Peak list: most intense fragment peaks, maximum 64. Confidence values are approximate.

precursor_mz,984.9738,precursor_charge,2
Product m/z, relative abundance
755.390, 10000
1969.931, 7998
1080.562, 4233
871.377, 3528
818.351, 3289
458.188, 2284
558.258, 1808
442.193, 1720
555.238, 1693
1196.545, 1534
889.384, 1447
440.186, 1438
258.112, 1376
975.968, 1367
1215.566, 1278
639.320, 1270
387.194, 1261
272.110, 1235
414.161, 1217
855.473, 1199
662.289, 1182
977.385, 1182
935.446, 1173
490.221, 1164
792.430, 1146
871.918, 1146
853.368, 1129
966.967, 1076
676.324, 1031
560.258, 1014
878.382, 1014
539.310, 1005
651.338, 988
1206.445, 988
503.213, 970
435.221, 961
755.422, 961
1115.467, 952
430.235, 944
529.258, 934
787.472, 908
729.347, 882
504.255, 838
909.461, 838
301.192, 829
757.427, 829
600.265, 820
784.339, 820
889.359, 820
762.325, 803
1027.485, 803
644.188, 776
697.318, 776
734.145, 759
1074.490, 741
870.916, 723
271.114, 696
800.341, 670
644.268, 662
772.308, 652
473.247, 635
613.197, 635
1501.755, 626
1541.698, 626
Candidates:
* VEGEAASSSAPEVPVEEPGK (0.90)
PTMs: none
Chemical formula: C83H133N21O34
Calculated monoisotopic mass: 1967.9324 Da
Mass error: +0.3 ppm
Backbone bonds with an ion: 8 of 19
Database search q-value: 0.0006
Source protein: Flagellar radial spoke protein 4 (RSP4, Q01656)
Position in protein: 192-211
Neutral mass: 1967.933 Da
Order not shown by the fragments: G3-S9, P11-E12, P14-E16, P18-K20
Marked peaks: y3 = 301.192, y4 = 430.235, y7 = 755.390, y10 = 1080.562, y18^2 = 870.916, y19^2 = 935.446, b9 = 818.351, b10 = 889.384, b12 = 1115.467, b9-18 = 800.341, b10-18 = 871.377, b13-18 = 1196.545, prec-18^2 = 975.968, internal PEVPVE = 651.338

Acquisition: The sample was taken from Chlamydomonas reinhardtii. The study asks how mitochondrial complex I, including the ferredoxin bridge and carbonic anhydrase domain, is assembled in Chlamydomonas reinhardtii, focusing on the assembly factor NDUFAF3. Mitochondria from a strain with C-terminally 3xFLAG-tagged NDUFAF3 were used for anti-FLAG immunoprecipitations, compared with wild-type mitochondria. Protein G immunoprecipitations with or without TYKY antibodies were also run, and interacting proteins were identified by mass spectrometry. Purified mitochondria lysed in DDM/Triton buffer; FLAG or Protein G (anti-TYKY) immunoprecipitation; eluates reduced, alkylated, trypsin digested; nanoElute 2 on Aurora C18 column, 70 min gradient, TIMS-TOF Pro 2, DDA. Experimental condition: material: purified mitochondria; extract: immunoprecipitation eluate. For digestion, trypsin was used. Measured on Q Exactive.